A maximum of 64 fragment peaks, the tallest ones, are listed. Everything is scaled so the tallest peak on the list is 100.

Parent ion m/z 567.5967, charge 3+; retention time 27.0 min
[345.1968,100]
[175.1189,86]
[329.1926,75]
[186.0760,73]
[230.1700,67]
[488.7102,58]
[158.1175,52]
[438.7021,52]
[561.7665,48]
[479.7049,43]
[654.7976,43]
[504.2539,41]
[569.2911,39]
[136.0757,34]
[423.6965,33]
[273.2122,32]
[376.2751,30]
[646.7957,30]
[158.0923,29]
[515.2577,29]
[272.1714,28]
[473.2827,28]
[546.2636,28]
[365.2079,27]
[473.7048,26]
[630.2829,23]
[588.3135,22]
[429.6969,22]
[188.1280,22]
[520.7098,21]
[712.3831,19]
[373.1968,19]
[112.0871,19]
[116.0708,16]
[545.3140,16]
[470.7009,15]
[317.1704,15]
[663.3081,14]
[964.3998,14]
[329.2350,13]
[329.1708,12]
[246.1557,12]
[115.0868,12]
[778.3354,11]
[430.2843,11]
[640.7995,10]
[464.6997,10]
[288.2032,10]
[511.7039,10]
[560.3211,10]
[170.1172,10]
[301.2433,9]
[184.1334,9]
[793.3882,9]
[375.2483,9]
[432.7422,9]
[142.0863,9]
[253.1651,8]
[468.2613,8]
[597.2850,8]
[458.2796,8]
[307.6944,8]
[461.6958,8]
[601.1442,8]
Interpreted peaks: y1 175.1189; y2 246.1557; b1 345.1968; b2 458.2796; b3++ 307.6944; b4++ 365.2079; b6++ 504.2539; b7++ 561.7665; b8++ 597.2850; b9++ 654.7976; y1-NH3 158.0923; y3-CH4SO 329.1926; y5-CH4SO 515.2577; y6-CH4SO 630.2829; b4-NH3 712.3831; a2 430.2843; parent-CH4SO+++ 546.2636; imm(R-NH3) 112.0871; imm(Y) 136.0757; cleaved tag 230.1700
Top hit: (tmt)-DIRDYN(deam)DADM(ox)AR
Est. probability: 0.95
Modified residues: a TMT 6/10/11-plex tag on the N-terminus, deamidation on N6 and oxidation on M10; Elemental formula: C66[13C]4H110N19[15N]O27S; Explained intensity: 44%; Bond coverage: 10 of 11; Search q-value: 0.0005; Protein match: LRP chaperone MESD (Mesd, Q9ERE7); Species: Mus musculus

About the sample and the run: Origin (species): Mus musculus. The proteins underwent trypsin digestion. Fragmentation: HCD; instrument: Q Exactive.